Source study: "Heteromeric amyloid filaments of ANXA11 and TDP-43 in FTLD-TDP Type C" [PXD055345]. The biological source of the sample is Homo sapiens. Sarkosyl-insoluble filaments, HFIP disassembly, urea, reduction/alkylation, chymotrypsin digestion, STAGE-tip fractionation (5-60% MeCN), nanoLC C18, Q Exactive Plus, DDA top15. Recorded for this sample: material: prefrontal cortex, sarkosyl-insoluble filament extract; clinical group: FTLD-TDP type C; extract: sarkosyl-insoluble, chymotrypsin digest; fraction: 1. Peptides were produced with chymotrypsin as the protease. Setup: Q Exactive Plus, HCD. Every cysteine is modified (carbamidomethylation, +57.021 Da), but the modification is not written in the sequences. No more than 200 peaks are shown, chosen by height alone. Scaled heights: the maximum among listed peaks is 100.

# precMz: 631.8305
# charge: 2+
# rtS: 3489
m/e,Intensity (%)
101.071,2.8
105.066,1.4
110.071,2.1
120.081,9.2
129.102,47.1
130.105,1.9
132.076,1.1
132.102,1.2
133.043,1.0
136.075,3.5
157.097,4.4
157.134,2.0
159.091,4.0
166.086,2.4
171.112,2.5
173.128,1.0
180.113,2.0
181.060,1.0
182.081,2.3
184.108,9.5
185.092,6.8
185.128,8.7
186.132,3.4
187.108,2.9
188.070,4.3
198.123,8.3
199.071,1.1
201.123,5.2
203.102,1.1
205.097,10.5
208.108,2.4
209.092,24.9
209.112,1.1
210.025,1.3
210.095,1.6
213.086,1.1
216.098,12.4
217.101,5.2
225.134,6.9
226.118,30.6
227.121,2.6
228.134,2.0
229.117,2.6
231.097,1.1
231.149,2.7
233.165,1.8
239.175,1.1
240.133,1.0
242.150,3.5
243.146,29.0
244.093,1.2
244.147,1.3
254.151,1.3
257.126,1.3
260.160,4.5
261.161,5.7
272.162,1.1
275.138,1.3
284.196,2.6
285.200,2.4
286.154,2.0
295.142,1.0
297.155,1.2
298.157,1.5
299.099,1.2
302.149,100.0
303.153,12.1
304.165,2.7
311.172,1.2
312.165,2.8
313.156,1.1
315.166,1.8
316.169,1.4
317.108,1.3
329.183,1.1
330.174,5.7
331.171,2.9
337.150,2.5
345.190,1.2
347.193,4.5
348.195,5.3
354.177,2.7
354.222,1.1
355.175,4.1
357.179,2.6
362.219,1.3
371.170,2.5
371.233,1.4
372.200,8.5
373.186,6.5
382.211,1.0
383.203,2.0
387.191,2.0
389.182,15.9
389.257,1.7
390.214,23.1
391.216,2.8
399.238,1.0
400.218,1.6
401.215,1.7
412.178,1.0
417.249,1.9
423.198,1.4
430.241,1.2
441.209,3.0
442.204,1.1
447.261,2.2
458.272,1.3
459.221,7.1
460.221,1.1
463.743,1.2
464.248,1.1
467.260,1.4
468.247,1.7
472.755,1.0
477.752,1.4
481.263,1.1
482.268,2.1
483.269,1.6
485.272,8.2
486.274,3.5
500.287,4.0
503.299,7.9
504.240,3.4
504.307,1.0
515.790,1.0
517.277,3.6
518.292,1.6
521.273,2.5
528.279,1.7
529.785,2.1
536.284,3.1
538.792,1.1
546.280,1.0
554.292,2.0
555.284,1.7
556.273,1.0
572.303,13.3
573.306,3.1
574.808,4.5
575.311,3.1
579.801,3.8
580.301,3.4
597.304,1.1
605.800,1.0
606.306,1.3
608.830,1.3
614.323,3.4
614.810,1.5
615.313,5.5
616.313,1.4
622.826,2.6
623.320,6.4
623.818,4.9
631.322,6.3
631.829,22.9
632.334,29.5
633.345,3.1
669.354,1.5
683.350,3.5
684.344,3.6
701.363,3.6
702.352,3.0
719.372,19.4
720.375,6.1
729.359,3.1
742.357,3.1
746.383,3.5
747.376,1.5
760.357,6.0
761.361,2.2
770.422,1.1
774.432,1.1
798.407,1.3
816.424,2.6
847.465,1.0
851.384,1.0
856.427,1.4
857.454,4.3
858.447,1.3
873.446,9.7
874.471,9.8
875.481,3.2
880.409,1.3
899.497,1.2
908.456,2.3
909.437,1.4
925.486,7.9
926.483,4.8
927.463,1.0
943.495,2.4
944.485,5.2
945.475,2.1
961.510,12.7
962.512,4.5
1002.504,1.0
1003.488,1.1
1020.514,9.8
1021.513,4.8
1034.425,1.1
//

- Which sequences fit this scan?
  NKFLENKSPW, 99%

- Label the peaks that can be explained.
  - 205.097: y1
- 302.149: y2
- 389.182: y3
- 517.277: y4
- 760.357: y6
- 873.446: y7
- 1020.514: y8
- 574.808: y9++
- 243.146: b2
- 390.214: b3
- 503.299: b4
- 746.383: b6
- 874.471: b7
- 961.510: b8
- 481.263: b8++
- 529.785: b9++
- 371.170: y3-H2O
- 742.357: y6-H2O
- 856.427: y7-NH3
- 1002.504: y8-H2O
- 1003.488: y8-NH3
- 225.134: b2-H2O
- 226.118: b2-NH3
- 372.200: b3-H2O
- 373.186: b3-NH3
- 614.323: b5-H2O
- 615.313: b5-NH3
- 729.359: b6-NH3
- 857.454: b7-NH3
- 943.495: b8-H2O
- 944.485: b8-NH3
- 521.273: b9-NH3++
- 362.219: a3
- 622.826: precursor-H2O++
- 623.320: precursor-NH3++
- 631.829: precursor++
- 157.097: internal SP-CO
- 185.092: internal SP
- 216.098: internal EN-CO
- 233.165: internal FL-CO
- 244.093: internal EN
- 261.161: internal FL
- 357.179: internal LEN
- 389.257: internal KFL
- 459.221: internal ENKS
- 485.272: internal LENK
- 120.081: imm(F)
- 159.091: imm(W)
- 227.121: b2-NH3 iso1
- 244.147: b2 iso1
- 303.153: y2 iso1
- 391.216: b3 iso1
- 460.221: internal ENKS iso1
- 486.274: internal LENK iso1
- 504.307: b4 iso1
- 575.311: y9++ iso1
- 616.313: b5-NH3 iso1
- 623.818: precursor-NH3++ iso1
- 632.334: precursor++ iso1
- 761.361: y6 iso1
- 875.481: b7 iso1
- 962.512: b8 iso1
- 1021.513: y8 iso1